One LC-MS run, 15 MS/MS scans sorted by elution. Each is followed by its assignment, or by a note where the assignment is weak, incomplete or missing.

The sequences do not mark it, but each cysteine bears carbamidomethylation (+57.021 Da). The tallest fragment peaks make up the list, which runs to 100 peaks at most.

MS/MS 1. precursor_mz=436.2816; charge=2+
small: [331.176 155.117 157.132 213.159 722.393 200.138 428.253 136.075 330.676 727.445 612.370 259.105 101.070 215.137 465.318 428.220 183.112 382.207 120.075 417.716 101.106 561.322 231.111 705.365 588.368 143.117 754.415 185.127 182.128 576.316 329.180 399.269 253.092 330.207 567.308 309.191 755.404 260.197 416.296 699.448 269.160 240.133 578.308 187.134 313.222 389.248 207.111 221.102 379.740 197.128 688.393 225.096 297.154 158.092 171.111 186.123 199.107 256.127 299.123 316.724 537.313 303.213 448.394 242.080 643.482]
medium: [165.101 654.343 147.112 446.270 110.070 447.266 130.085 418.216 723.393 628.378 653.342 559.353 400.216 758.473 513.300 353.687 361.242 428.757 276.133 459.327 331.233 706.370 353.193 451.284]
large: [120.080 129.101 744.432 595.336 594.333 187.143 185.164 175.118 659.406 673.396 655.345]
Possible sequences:
1. LVAEKALK [60%]
2. IVAEKALK [35%]
Leucine and isoleucine cannot be told apart here.
Annotation for the leading candidate: imm(K) 101.11, y1-H2O+ 129.10, y1-NH3+ 130.09, y1+ 147.11, a2+ 185.16, b2+ 213.16, y2+ 260.20, y3-H2O+ 313.22, y6++ 330.21, y3+ 331.23, y7++ 379.74, y4+ 459.33, y5+ 588.37, b6+ 612.37, y6+ 659.41, y7+ 758.47
Apparently also in the isolation window: KANLGLTR [z=2] - y1+ 175.12, b2+ 200.14, y3+ 389.25, y4+ 446.27, y5+ 559.35, y6+ 673.40, y7+ 744.43

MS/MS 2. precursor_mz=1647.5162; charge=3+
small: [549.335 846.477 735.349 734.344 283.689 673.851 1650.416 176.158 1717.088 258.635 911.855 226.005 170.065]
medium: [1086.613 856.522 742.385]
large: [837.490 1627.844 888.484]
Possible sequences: none found

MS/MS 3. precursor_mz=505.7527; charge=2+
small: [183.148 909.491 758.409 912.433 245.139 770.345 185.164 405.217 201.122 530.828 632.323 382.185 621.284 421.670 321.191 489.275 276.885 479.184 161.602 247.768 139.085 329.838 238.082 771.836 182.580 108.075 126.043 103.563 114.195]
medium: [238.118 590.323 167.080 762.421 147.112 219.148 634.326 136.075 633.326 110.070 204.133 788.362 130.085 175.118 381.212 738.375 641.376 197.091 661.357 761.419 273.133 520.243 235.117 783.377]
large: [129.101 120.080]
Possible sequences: unidentified

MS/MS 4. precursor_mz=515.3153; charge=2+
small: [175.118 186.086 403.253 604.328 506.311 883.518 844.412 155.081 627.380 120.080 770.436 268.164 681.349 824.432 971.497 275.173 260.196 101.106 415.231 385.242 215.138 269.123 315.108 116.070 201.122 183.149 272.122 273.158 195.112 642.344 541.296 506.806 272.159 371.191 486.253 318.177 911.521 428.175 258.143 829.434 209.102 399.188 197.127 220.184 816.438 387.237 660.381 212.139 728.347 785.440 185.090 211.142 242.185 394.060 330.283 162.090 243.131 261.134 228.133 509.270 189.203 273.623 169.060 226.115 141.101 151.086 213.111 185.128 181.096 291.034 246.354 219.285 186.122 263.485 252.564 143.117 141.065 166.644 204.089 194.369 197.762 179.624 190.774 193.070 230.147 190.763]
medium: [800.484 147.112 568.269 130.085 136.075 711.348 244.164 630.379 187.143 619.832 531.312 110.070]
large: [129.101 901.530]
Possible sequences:
1. KTSGTPVVLK [50%]
Annotation: a1+ 101.11, y1-H2O+ 129.10, y1-NH3+ 130.09, y1+ 147.11, b2-H2O+ 212.14, b2+ 230.15, y2-H2O+ 242.19, y2+ 260.20, prec-H2O++ 506.31, prec-NH3++ 506.81, b8+ 770.44, y8+ 800.48, b9+ 883.52, y9+ 901.53

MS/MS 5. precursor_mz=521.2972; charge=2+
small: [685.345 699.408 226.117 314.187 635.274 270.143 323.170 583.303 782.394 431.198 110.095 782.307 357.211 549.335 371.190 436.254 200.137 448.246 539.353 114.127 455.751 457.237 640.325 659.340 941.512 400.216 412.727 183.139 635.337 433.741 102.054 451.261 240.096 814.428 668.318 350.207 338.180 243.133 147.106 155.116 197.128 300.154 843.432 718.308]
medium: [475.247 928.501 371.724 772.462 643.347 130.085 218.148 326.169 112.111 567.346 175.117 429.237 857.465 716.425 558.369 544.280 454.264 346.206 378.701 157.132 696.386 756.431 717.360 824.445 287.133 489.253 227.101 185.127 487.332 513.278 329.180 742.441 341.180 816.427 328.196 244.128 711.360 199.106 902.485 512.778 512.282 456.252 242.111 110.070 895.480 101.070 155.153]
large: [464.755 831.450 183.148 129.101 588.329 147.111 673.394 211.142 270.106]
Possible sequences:
1. LADNPTGIIK [35%]
Annotation: y1-H2O+ 129.10, y1-NH3+ 130.09, y1+ 147.11, a2+ 157.13, b2+ 185.13, b3+ 300.15, y7++ 371.72, y8++ 429.24, y9-H2O++ 455.75, y9++ 464.76, prec-NH3++ 512.78, prec-NH3++ iso1 513.28, y7+ 742.44, b8+ 782.39, y8+ 857.47, b9+ 895.48, y9+ 928.50

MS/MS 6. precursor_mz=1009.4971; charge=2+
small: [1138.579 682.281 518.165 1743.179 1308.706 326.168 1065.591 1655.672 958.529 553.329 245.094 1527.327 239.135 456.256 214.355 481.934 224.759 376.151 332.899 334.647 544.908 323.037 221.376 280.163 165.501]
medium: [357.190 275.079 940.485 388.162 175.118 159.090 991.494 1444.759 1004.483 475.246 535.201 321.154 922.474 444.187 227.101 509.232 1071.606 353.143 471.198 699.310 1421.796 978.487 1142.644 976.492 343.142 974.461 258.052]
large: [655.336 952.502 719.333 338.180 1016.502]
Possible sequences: not identified

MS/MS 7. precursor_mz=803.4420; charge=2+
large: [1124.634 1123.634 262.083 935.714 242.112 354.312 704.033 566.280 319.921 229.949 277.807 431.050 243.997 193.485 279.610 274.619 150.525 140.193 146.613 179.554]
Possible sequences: none found

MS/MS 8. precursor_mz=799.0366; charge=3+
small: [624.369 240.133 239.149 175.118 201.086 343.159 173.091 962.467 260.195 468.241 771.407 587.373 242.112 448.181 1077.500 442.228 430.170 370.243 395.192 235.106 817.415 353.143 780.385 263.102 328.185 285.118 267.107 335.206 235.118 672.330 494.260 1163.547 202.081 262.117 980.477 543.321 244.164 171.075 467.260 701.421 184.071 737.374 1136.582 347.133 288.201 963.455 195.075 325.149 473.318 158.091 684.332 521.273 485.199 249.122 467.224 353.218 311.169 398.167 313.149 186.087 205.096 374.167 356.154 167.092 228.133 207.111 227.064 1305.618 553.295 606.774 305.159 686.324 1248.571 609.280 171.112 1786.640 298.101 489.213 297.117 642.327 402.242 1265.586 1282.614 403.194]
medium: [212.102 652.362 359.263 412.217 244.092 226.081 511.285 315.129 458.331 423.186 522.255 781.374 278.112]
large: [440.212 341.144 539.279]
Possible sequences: no confident match

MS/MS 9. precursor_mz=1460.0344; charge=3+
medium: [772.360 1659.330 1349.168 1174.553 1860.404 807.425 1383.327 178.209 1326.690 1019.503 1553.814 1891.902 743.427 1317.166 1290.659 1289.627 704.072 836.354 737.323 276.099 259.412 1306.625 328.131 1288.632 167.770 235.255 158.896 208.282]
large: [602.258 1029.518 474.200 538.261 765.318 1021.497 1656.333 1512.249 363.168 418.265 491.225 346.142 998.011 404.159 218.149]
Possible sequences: no peptide assigned

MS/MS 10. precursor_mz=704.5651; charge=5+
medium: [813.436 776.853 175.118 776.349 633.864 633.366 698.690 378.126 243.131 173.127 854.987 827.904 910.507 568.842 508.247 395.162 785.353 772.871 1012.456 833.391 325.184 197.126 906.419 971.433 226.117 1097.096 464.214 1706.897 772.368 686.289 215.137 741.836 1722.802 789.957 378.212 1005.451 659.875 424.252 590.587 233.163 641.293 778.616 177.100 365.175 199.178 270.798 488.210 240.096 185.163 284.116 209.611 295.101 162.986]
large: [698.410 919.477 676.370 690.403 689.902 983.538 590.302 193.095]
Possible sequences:
1. GYEGFFHVHHLTGSIEETVLELIIRDHNKK [90%]
Annotation: a2+ 193.10, y9++ 568.84, y10++ 633.37, y10++ iso1 633.86, y11++ 689.90, y11++ iso1 690.40, b13++ 741.84, b14-H2O++ 776.35, b14-H2O++ iso1 776.85, b14++ 785.35, y13++ 789.96, b16++ 906.42, y7+ 910.51, b18-H2O++ 1012.46

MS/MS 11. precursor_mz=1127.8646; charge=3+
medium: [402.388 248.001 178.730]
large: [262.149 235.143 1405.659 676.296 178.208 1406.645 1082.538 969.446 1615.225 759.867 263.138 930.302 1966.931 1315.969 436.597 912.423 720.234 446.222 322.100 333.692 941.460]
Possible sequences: unassigned

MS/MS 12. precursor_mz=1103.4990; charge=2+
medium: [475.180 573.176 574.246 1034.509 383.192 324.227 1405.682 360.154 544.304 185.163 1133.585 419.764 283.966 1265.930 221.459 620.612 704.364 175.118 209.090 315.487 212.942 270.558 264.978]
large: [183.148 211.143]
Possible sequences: no peptide assigned

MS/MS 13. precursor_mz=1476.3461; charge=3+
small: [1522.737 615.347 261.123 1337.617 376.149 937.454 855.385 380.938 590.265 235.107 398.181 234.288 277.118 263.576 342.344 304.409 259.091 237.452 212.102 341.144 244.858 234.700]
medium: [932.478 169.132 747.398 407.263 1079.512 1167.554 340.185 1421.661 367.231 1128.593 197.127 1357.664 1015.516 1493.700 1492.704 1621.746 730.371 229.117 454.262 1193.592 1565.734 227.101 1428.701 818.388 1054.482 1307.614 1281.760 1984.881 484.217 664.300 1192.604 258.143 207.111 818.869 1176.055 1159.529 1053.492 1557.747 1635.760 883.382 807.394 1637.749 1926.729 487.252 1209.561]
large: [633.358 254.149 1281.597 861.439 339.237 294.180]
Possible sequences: unassigned

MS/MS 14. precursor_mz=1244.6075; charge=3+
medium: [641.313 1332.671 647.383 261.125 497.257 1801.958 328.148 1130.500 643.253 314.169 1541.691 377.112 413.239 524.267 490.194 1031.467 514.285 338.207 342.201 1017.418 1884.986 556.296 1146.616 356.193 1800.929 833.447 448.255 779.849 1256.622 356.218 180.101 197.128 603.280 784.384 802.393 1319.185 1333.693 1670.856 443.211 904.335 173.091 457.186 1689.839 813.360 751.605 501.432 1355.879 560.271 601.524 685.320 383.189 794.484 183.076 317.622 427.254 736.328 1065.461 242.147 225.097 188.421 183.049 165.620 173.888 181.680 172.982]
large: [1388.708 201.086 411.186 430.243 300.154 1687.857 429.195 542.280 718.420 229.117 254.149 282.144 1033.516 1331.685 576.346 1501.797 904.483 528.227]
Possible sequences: not identified

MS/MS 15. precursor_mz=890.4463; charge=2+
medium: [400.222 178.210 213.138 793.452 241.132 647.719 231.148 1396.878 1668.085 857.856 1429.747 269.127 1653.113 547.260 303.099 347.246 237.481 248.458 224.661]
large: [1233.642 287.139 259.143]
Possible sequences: unknown

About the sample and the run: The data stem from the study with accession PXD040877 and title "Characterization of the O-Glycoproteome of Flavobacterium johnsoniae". The sample under study is from Flavobacterium johnsoniae UW101. Recorded for this sample: strain: UW101; material: soluble fraction; extract: SDS-PAGE gel bands, trypsin digest. The proteins underwent trypsin digestion. Acquisition was done on Orbitrap Fusion Lumos.